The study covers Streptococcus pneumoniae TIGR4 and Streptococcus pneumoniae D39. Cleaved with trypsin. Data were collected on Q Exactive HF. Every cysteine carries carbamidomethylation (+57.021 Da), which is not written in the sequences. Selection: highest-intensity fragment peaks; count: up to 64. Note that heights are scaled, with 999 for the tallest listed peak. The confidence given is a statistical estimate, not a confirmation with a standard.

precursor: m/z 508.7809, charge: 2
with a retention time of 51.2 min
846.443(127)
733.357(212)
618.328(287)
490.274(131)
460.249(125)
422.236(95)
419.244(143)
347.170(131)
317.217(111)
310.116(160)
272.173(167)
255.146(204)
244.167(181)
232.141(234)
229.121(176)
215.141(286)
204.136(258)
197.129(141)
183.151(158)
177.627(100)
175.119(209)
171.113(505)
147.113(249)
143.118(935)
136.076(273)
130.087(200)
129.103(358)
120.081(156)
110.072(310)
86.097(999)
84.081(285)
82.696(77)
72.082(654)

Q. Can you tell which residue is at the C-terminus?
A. It is arginine (R).

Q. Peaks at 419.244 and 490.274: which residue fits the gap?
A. The peaks are 71.030 apart, matching alanine (A) with residue mass 71.037.

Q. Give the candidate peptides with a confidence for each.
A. AVIDQAFPR
Probability: 0.99

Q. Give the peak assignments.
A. y1 +R 175.119, y2 +P 272.173, y3 +F 419.244, y4 +A 490.274, y5 +Q 618.328, y6 +D 733.357, y7 +I 846.443, b2 +AV 171.113, y2-NH3 255.146, a2 143.118, int QAF 347.170, immonium V 72.082, immonium L/I 86.097, immonium F 120.081

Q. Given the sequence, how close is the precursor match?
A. Compared with the calculated m/z (508.7798), the error amounts to +2.1 ppm.